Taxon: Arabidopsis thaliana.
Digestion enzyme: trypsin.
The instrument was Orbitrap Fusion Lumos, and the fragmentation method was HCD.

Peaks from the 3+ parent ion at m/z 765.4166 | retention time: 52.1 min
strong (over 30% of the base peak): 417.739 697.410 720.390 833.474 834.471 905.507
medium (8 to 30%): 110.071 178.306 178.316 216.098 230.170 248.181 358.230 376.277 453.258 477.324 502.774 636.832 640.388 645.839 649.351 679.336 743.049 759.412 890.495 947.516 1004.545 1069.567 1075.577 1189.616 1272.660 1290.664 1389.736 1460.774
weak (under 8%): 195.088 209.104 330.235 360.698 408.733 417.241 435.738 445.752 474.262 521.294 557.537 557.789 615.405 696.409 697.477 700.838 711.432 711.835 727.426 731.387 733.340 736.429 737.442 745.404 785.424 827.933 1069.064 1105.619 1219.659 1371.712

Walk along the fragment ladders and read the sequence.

The precursor, m/z 765.4166 with charge state 3+, has neutral mass 2293.228 Da.

y series, C-terminal end first, starting from the mass of water plus a proton (19.018):
y1 376.277: +357.259 = K(+229.16)
y2 477.324: +101.047 = T
y3 640.388: +163.064 = Y
y4 697.410: +57.022 = G
y5 834.471: +137.061 = H
y6 905.507: +71.036 = A
y8 1105.619: +200.112 = possibly L/I + S, or T + V
y9 1219.659: +114.040 = N
MH+ minus the last y ion: 1074.58 = residues left unassigned

b ions in order from the N-terminus, measured from a proton (1.007):
b1 358.230: +357.223 = Q with the terminal +229.16
b2 521.294: +163.064 = Y
b3 649.351: +128.057 = Q
b4 720.390: +71.039 = A
b5 833.474: +113.084 = L/I
b6 890.495: +57.021 = G
b7 947.516: +57.021 = G
b8 1004.545: +57.029 = G
b9 1075.577: +71.032 = A
b10 1189.616: +114.039 = N
b11 1290.664: +101.048 = T
b12 1389.736: +99.072 = V
b13 1460.774: +71.038 = A

The peptide that matches is (tmt)-QYQALGGGANTVAHGYTK(tmt), with a calculated mass of 2293.222 Da. The mass differences alone cannot distinguish L from I.

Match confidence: 0.99
Assigned peaks: y1 at 376.28; y2 at 477.32; y3 at 640.39; y4 at 697.41; y5 at 834.47; y5²⁺ at 417.74; y6 at 905.51; y6²⁺ at 453.26; y8 at 1105.62; y9 at 1219.66; y13²⁺ at 731.39; b1 at 358.23; b2 at 521.29; b3 at 649.35; b4 at 720.39; b5 at 833.47; b6 at 890.50; b7 at 947.52; b8 at 1004.55; b9 at 1075.58; b10 at 1189.62; b11 at 1290.66; b12 at 1389.74; b13 at 1460.77; b15²⁺ at 827.93; y5-H2O²⁺ at 408.73; b11-H2O at 1272.66; a1 at 330.24; precursor-H2O³⁺ at 759.41; int(HG) at 195.09; int(AH) at 209.10; int(NT) at 216.10; imm(H) at 110.07; cleaved tag at 230.17